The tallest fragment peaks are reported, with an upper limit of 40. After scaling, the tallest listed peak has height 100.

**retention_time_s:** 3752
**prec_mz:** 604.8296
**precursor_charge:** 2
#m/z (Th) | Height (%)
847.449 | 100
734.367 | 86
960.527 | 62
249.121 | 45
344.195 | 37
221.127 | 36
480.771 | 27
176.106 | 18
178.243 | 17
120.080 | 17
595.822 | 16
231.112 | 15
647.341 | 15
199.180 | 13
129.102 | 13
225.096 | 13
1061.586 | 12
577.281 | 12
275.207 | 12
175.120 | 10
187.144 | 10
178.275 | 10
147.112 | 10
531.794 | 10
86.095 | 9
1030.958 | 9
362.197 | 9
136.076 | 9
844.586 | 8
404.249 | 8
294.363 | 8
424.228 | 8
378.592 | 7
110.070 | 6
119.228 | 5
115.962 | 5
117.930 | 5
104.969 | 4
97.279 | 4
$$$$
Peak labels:
y1 +K 147.112
y2 +K 275.207
y3 +E 404.249
y5 +NE 647.341
y6 +S 734.367
y7 +I 847.449
y7(2+) 424.228
y8 +I 960.527
y8(2+) 480.771
y9 +T 1061.586
b2 +FT 249.121
y1-H2O 129.102
b2-H2O 231.112
b3-H2O 344.195
a2 221.127
parent-H2O(2+) 595.822
imm(L/I) 86.095
imm(F) 120.080
Possible identities:
#1 FTIISNEEKK: firm
Mods: none; Formula: C54H89N13O18; Calculated monoisotopic mass: 1207.6449 Da; Matched intensity: 73%; Order taken from the database: N6-E7

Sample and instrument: Recorded for this sample: organism: Saccharomyces cerevisiae. Peptides were generated by digestion with trypsin. Fragmentation was done with HCD.